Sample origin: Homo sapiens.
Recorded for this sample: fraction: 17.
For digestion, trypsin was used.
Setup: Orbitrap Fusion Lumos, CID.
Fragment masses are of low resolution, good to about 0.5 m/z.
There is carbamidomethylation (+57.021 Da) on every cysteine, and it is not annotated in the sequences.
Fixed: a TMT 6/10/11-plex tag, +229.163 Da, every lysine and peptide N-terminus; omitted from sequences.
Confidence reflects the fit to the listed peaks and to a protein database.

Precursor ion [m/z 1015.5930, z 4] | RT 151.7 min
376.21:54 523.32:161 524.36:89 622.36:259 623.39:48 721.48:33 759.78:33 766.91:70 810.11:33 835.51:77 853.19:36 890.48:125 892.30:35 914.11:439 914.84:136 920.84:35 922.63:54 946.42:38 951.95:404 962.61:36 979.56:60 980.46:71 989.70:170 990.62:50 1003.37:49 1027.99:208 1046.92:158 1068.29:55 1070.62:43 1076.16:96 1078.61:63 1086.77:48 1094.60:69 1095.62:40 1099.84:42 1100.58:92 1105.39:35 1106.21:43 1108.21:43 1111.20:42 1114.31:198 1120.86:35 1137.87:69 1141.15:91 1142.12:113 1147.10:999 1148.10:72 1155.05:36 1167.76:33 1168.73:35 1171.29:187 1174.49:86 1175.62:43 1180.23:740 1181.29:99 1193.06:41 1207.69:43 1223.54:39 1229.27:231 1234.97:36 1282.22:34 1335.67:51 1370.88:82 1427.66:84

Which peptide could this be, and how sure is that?
QKLEAQLTENNIVKEELALLDGSNVVFK [0.99]

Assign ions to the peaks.
376.21 = y1, 523.32 = y2, 622.36 = y3, 721.48 = y4, 835.51 = y5, 922.63 = y6, 979.56 = y7, 1094.60 = y8, 1207.69 = y9, 1370.88 = b8, 890.48 = b17^3, 914.11 = b18^3, 951.95 = b19^3, 1027.99 = b21^3, 1046.92 = b22^3, 1147.10 = b25^3, 623.39 = y3 13C, 1095.62 = y8 13C

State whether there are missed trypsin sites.
Missed sites: 2, after K2 and K14.